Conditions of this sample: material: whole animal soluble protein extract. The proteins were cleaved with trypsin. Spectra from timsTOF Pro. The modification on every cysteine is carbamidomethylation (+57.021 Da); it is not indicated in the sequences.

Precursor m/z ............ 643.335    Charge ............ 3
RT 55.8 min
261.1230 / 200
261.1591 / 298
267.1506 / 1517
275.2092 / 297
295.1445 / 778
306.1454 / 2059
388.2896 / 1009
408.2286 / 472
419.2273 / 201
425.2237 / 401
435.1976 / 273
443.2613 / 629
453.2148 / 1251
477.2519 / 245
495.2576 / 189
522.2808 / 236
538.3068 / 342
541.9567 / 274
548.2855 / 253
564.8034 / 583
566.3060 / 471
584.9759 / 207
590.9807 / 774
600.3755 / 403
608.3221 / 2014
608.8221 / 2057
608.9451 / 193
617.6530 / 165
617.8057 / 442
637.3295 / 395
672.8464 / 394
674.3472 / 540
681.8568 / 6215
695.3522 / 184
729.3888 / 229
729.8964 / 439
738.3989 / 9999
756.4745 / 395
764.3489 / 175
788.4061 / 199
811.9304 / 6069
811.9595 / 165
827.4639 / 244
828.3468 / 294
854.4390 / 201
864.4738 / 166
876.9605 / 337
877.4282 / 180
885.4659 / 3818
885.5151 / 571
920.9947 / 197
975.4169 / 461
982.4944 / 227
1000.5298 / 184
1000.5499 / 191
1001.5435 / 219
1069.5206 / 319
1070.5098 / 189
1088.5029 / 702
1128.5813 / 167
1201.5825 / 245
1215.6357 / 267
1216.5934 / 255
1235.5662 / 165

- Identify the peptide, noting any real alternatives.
  SAFFLFSQDERPDIKK
Probability correct: 99%

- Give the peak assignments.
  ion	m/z
internal FL	261.16
internal FF-CO	267.15
y(2)+	275.21
internal FF	295.14
b(3)+	306.15
y(3)+	388.29
internal FFL	408.23
b(4)-H2O+	435.20
y(7)++	443.26
b(4)+	453.21
internal FLFS	495.26
a(5)+	538.31
b(5)-H2O+	548.29
y(9)++	564.80
b(5)+	566.31
y(5)+	600.38
y(10)++	608.32
y(10)++ isotope	608.82
precursor-H2O+++	637.33
y(11)-H2O++	672.85
y(11)++	681.86
b(6)-H2O+	695.35
y(12)-H2O++	729.39
y(12)-NH3++	729.90
y(12)++	738.40
y(6)+	756.47
y(13)++	811.93
y(14)-NH3++	876.96
y(14)++	885.47
y(7)+	885.52
y(15)++	920.99
y(8)+	1000.55
y(10)+	1215.64

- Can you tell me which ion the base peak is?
  For m/z 738.3989, the assignment is y(12)++: the last 12 residues (LFSQDERPDIKK), charge 2+.

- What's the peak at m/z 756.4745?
  The ion y(6)+ gives the peak at m/z 756.4745; it corresponds to the last 6 residues (RPDIKK), charge 1+.

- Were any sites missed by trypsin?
  1 skipped, after K15.